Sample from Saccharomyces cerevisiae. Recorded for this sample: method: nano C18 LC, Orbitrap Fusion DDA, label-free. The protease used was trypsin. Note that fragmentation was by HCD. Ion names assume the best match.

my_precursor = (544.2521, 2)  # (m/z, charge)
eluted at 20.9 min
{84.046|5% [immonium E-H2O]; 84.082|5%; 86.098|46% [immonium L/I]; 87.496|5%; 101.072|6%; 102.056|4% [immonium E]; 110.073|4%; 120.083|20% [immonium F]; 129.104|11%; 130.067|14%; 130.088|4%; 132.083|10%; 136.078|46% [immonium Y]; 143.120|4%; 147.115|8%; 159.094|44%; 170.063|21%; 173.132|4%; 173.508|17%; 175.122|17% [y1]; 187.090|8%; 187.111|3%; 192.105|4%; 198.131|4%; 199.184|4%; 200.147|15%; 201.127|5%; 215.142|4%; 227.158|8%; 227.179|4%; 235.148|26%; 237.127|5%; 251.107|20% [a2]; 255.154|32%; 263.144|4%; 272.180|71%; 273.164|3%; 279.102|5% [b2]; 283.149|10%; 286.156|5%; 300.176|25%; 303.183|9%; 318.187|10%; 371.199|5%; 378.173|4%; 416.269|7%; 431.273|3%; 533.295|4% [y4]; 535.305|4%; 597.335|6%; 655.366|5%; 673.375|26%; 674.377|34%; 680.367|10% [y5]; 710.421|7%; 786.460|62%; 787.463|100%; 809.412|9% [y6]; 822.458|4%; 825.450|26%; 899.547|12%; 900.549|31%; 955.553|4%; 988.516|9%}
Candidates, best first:
  DYEFMNIR - almost certain, 98%
Theoretical neutral mass: 1086.4804 Da; Error: +8.5 ppm; Matched intensity: 20%; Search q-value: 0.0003; Source protein: Cytochrome c oxidase subunit 13, mitochondrial (COX13, P32799)